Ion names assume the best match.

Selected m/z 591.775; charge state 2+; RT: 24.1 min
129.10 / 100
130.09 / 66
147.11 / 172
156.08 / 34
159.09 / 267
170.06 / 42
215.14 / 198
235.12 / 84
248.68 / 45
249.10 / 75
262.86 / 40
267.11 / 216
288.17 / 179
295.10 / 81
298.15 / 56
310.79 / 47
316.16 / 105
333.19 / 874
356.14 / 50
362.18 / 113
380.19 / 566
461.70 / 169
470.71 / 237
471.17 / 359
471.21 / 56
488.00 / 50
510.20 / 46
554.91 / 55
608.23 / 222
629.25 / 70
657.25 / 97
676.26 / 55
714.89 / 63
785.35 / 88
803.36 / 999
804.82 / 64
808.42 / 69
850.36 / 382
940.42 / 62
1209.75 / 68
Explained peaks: 129.10: y1-H2O | 130.09: y1-NH3 | 147.11: y1 | 159.09: imm W | 215.14: a2 | 235.12: HP internal | 249.10: EH-H2O internal | 267.11: EH internal | 316.16: y2-NH3 | 333.19: y2 | 356.14: PEE internal | 362.18: b3-H2O | 380.19: b3 | 461.70: y7-H2O^2 | 470.71: y7^2 | 471.17: PEED internal | 657.25: PEEDW internal | 785.35: y6-H2O | 803.36: y6 | 850.36: b7 | 940.42: y7
Proposed sequence: IEHPEEDWK
Estimated confidence: confident
Chemical formula: C53H75N13O18
Monoisotopic mass: 1181.5353 Da
Explained intensity: 80%
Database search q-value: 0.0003
Measured neutral mass: 1181.535 Da

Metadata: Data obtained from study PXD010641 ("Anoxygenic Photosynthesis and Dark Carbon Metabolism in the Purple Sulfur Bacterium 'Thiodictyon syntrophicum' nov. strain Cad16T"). The sample was prepared from Candidatus Thiodictyon syntrophicum str. Cad16. Cell pellets lysed in sodium deoxycholate, sonicated, digested with iST kit; nanoLC C18 column, Q Exactive DDA, label-free quantification with MaxQuant. Experimental condition: strain: Cad16T; genome: GCA_002813775.1; material: cells from in situ dialysis bag culture; medium: autotrophic Pfennig's medium II; setting: Lake Cadagno chemocline, in situ. Enzymatic digestion was performed using trypsin. Mass spectrometer: Q Exactive. Fragmentation method: HCD.